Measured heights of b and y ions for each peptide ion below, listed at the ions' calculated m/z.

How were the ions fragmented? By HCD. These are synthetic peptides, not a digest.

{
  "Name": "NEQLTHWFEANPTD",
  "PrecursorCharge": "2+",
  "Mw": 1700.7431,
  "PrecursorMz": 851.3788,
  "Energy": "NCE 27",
  "peaks": [[134.045,2,"y1"],[235.092,9,"y2"],[244.093,3,"b2"],[332.145,100,"y3"],[372.151,6,"b3"],[446.188,11,"y4"],[485.235,2,"b4"],[528.749,3,"b8²⁺"],[593.270,6,"b9²⁺"],[628.788,3,"b10²⁺"],[685.810,5,"b11²⁺"],[723.342,11,"b6"],[909.421,11,"b7"],[1056.490,10,"b8"],[1185.532,9,"b9"],[1256.569,15,"b10"],[1370.612,41,"b11"]]
}

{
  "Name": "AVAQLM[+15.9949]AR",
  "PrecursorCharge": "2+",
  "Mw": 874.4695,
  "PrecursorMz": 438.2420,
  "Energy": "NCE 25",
  "peaks": [[171.113,59,"b2"],[175.119,2,"y1"],[242.150,10,"b3"],[246.156,5,"y2"],[253.641,1,"y4²⁺"],[317.671,6,"y5²⁺"],[353.189,30,"y6²⁺"],[370.208,3,"b4"],[393.191,15,"y3"],[402.723,5,"y7²⁺"],[483.293,1,"b5"],[506.276,44,"y4"],[630.328,1,"b6"],[634.334,27,"y5"],[701.365,1,"b7"],[705.371,100,"y6"],[804.440,1,"y7"]]
}

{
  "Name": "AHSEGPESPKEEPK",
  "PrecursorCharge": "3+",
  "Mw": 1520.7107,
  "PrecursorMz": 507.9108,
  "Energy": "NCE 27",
  "peaks": [[147.113,3,"y1"],[209.103,53,"b2"],[244.166,44,"y2"],[290.130,1,"b6²⁺"],[296.135,5,"b3"],[354.651,2,"b7²⁺"],[364.203,10,"y6²⁺"],[373.208,1,"y3"],[398.167,1,"b8²⁺"],[407.719,12,"y7²⁺"],[425.178,3,"b4"],[482.199,6,"b5"],[502.251,72,"y4"],[520.767,7,"y9²⁺"],[549.277,25,"y10²⁺"],[575.262,3,"b11²⁺"],[613.799,11,"y11²⁺"],[630.346,2,"y5"],[639.784,38,"b12²⁺"],[657.315,100,"y12²⁺"],[688.310,2,"b13²⁺"],[708.295,7,"b7"],[725.844,2,"y13²⁺"],[727.398,10,"y6"],[795.327,6,"b8"],[814.430,5,"y7"],[943.473,1,"y8"],[1040.526,1,"y9"],[1097.547,2,"y10"]]
}

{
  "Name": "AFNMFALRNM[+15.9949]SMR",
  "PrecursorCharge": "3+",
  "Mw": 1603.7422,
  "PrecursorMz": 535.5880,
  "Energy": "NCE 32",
  "peaks": [[175.119,35,"y1"],[219.113,22,"b2"],[333.156,13,"b3"],[476.247,6,"b8²⁺"],[497.750,16,"y8²⁺"],[571.284,43,"y9²⁺"],[636.804,36,"y10²⁺"],[693.826,100,"y11²⁺"]]
}

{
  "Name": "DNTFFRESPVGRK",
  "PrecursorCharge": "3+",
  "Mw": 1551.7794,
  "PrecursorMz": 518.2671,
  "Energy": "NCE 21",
  "peaks": [[147.113,1,"y1"],[230.077,39,"b2"],[278.682,30,"y5²⁺"],[322.198,20,"y6²⁺"],[331.125,17,"b3"],[360.235,7,"y3"],[386.719,1,"y7²⁺"],[391.185,2,"b6²⁺"],[455.706,5,"b7²⁺"],[459.304,7,"y4"],[464.770,10,"y8²⁺"],[478.193,2,"b4"],[499.222,16,"b8²⁺"],[538.304,52,"y9²⁺"],[547.749,3,"b9²⁺"],[556.357,47,"y5"],[597.283,2,"b10²⁺"],[611.838,77,"y10²⁺"],[625.262,1,"b5"],[643.389,4,"y6"],[662.362,100,"y11²⁺"],[703.844,2,"b12²⁺"],[719.383,2,"y12²⁺"],[772.431,3,"y7"],[781.363,1,"b6"],[910.405,7,"b7"],[997.437,8,"b8"]]
}